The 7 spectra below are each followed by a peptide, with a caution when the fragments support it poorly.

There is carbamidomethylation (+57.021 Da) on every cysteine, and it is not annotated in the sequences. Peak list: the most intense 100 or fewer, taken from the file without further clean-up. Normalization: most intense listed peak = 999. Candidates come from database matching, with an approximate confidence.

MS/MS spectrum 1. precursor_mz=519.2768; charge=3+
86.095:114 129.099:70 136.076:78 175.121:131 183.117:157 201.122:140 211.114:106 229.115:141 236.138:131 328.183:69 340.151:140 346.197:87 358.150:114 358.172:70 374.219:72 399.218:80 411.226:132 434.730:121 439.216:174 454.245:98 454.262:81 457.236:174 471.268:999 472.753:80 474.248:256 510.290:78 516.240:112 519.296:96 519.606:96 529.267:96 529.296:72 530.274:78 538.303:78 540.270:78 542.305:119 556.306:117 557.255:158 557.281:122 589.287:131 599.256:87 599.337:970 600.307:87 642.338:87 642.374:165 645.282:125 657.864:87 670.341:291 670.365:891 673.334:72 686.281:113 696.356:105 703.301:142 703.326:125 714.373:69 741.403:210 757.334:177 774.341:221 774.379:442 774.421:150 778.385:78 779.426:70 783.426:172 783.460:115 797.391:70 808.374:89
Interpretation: EVEVVASTAAGAPAQR
Confidence: 99%
Mods: none
Calculated mass: 1554.8002 Da
Precursor mass error: +5.4 ppm
Source protein: KN motif and ankyrin repeat domain-containing protein 2 (KANK2, Q63ZY3)
Measured neutral mass: 1554.809 Da
What each peak is: 175.121 [y1 +R]; 374.219 [y3 +AQ]; 471.268 [y4 +P]; 236.138 [y4 2+]; 542.305 [y5 +A]; 599.337 [y6 +G]; 670.365 [y7 +A]; 741.403 [y8 +A]; 229.115 [b2 +EV]; 457.236 [b4 +EV]; 556.306 [b5 +V]; 714.373 [b7 +AS]; 454.245 [y4-NH3]; 340.151 [b3-H2O]; 439.216 [b4-H2O]; 696.356 [b7-H2O]; 797.391 [b8-H2O]; 201.122 [a2]

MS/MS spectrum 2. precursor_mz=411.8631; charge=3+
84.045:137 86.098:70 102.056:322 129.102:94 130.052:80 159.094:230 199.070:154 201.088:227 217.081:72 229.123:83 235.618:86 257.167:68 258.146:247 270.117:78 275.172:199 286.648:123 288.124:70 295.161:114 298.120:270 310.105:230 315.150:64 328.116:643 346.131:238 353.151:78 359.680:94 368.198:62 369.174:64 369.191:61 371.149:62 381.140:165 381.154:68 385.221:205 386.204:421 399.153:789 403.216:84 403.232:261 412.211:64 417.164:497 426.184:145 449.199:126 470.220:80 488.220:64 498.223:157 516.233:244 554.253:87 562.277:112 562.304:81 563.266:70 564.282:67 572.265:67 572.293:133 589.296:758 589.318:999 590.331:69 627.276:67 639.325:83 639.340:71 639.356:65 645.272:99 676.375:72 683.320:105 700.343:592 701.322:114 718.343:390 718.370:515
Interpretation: ESEAVEWQQK
Confidence: 99%
Mods: none
Calculated mass: 1232.5673 Da
Precursor mass error: +0.1 ppm
Source protein: Moesin (MSN, P26038)
Measured neutral mass: 1232.567 Da
What each peak is: 275.172 [y2 +QK]; 403.232 [y3 +Q]; 589.318 [y4 +W]; 295.161 [y4 2+]; 718.343 [y5 +E]; 359.680 [y5 2+]; 217.081 [b2 +ES]; 346.131 [b3 +E]; 417.164 [b4 +A]; 516.233 [b5 +V]; 645.272 [b6 +E]; 129.102 [y1-H2O]; 258.146 [y2-NH3]; 385.221 [y3-H2O]; 386.204 [y3-NH3]; 572.293 [y4-NH3]; 286.648 [y4-NH3 2+]; 700.343 [y5-H2O]; 701.322 [y5-NH3]; 199.070 [b2-H2O]; 328.116 [b3-H2O]; 399.153 [b4-H2O]; 498.223 [b5-H2O]; 627.276 [b6-H2O]; 102.056 [a1]; 201.088 [int(EA)]; 84.045 [Imm-E-H2O]; 159.094 [Imm-W]

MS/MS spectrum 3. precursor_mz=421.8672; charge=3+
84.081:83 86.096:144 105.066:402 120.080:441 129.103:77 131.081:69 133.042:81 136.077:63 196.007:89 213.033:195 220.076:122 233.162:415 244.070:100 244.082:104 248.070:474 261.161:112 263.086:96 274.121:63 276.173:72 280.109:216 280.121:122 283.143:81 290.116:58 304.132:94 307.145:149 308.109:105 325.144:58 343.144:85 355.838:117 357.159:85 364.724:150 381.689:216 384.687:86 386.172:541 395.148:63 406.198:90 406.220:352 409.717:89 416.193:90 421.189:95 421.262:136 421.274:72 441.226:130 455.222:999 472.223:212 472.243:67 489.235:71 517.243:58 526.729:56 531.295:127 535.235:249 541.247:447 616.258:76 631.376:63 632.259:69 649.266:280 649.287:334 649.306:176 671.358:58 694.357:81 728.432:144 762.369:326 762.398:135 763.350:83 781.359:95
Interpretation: EDEKIFDPDR
Confidence: 55%
Measured neutral mass: 1262.580 Da
What each peak is: 649.287 [y5]; 325.144 [y5 2+]; 762.369 [b6]; 381.689 [b6 2+]; 632.259 [y5-NH3]; 416.193 [prec-NH3 3+]; 84.081 [Imm-K-NH3]; 86.096 [Imm-L/I]; 120.080 [Imm-F]

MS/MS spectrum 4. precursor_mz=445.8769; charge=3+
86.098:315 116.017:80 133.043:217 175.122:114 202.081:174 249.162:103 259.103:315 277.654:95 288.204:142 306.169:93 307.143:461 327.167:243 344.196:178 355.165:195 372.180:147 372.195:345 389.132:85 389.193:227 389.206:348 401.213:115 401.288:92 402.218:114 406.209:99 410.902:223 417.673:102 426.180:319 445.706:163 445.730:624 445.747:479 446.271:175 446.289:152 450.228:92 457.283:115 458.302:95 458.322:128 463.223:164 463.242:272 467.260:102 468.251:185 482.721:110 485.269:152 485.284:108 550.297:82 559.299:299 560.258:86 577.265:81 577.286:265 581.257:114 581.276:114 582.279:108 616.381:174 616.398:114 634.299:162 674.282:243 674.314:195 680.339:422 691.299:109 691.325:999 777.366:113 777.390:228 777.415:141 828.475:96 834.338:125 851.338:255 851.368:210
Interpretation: SNGLICGGNGVCK
Confidence: 99%
Mods: only the fixed ones
Calculated mass: 1334.6071 Da
Precursor mass error: +1.3 ppm
Source protein: Integrin beta-1 (ITGB1, P05556)
Measured neutral mass: 1334.609 Da
What each peak is: 307.143 [y2 +CK]; 406.209 [y3 +V]; 463.242 [y4 +G]; 577.286 [y5 +N]; 634.299 [y6 +G]; 691.325 [y7 +G]; 851.338 [y8 +C]; 426.180 [y8 2+]; 482.721 [y9 2+ +I]; 202.081 [b2 +SN]; 259.103 [b3 +G]; 372.195 [b4 +L]; 485.269 [b5 +I]; 389.193 [y3-NH3]; 560.258 [y5-NH3]; 674.282 [y7-NH3]; 834.338 [y8-NH3]; 417.673 [y8-NH3 2+]; 355.165 [b4-NH3]; 467.260 [b5-H2O]; 468.251 [b5-NH3]; 344.196 [a4]; 86.098 [Imm-L/I]; 133.043 [Imm-C(cam)]

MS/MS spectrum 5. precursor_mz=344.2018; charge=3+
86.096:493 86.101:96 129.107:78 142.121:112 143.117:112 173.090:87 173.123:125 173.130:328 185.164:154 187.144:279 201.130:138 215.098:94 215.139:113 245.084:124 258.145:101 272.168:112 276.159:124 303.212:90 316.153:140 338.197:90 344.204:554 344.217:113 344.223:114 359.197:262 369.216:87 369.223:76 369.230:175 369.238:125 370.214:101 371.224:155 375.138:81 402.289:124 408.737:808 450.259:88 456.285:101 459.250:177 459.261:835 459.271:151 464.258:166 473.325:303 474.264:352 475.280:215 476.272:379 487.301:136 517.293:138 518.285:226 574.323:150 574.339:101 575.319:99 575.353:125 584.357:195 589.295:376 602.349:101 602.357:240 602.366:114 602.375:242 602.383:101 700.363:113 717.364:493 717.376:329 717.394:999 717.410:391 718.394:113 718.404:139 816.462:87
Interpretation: LTVDEAVRK
Confidence: 99%
Mods: none
Calculated mass: 1029.5819 Da
Precursor mass error: +1.7 ppm
Source protein: Plectin (PLEC, Q15149)
Measured neutral mass: 1029.584 Da
What each peak is: 303.212 [y2 +RK]; 402.289 [y3 +V]; 473.325 [y4 +A]; 602.366 [y5 +E]; 717.394 [y6 +D]; 359.197 [y6 2+]; 816.462 [y7 +V]; 408.737 [y7 2+]; 459.261 [y8 2+ +T]; 215.139 [b2 +LT]; 456.285 [y4-NH3]; 584.357 [y5-H2O]; 700.363 [y6-NH3]; 450.259 [y8-H2O 2+]; 187.144 [a2]; 338.197 [prec-H2O 3+]; 344.204 [prec 3+]; 316.153 [int(TVD)]; 86.096 [Imm-L/I]; 718.394 [y6 13C]; 718.404 [y6 13C]

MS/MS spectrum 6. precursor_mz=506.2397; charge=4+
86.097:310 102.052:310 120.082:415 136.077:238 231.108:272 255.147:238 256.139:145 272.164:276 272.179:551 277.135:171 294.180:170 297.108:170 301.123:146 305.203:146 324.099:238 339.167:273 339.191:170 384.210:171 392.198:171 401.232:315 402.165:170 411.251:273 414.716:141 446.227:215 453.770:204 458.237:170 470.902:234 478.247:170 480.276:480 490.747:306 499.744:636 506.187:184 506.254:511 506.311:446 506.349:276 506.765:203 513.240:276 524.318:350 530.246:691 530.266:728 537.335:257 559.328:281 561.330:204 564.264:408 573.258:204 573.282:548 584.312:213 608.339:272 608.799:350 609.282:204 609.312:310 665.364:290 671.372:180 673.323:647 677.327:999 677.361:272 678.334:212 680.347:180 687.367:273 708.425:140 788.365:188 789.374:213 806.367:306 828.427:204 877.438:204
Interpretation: RVSHQGYSTEAEFEEPR
Confidence: 90%
Mods: none
Calculated mass: 2020.9239 Da
Precursor mass error: +2.9 ppm
Source protein: Alpha-2-macroglobulin receptor-associated protein (LRPAP1, P30533)
Measured neutral mass: 2020.930 Da
What each peak is: 272.179 [y2 +PR]; 530.266 [y4 +EE]; 339.167 [y5 2+ +F]; 480.276 [b4]; 608.339 [b5 +Q]; 665.364 [b6 +G]; 828.427 [b7 +Y]; 414.716 [b7 2+]; 458.237 [b8 2+ +S]; 573.282 [b10 2+ +TE]; 608.799 [b11 2+ +A]; 673.323 [b12 2+ +E]; 255.147 [y2-NH3]; 513.240 [y4-NH3]; 788.365 [y6-H2O]; 120.082 [Imm-F]; 136.077 [Imm-Y]

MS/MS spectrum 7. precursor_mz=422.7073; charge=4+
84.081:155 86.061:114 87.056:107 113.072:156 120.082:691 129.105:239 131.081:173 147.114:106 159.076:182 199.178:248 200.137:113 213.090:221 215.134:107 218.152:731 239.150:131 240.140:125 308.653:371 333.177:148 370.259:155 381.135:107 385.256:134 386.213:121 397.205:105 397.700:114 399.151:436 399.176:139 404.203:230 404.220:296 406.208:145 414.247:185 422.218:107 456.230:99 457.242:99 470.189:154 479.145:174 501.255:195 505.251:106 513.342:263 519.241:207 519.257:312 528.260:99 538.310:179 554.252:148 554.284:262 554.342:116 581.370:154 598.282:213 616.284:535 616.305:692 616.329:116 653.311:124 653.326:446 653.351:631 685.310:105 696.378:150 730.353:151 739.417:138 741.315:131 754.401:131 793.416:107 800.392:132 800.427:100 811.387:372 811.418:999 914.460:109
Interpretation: GTVRPANDFNPDADAK
Confidence: 99%
Mods: none
Calculated mass: 1686.7962 Da
Precursor mass error: +2.3 ppm
Source protein: Annexin A6 (ANXA6, P08133)
Measured neutral mass: 1686.800 Da
What each peak is: 147.114 [y1 +K]; 218.152 [y2 +A]; 333.177 [y3 +D]; 404.220 [y4 +A]; 519.241 [y5 +D]; 616.284 [y6 +P]; 308.653 [y6 2+]; 730.353 [y7 +N]; 159.076 [b2 +GT]; 414.247 [b4 +VR]; 696.378 [b7 +PAN]; 811.418 [b8 +D]; 406.208 [b8 2+]; 598.282 [y6-H2O]; 397.205 [b8-H2O 2+]; 397.700 [b8-NH3 2+]; 528.260 [b10-NH3 2+]; 131.081 [a2]; 399.151 [int(PDAD)]; 470.189 [int(PDADA)]; 84.081 [Imm-K-NH3]; 87.056 [Imm-N]; 120.082 [Imm-F]

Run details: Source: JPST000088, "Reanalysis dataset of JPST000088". Derived from Homo sapiens. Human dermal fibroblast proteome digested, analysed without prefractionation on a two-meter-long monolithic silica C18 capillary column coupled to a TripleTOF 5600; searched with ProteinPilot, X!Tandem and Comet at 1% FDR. Protease for the digest: trypsin. What were the spectra measured on? TripleTOF 5600.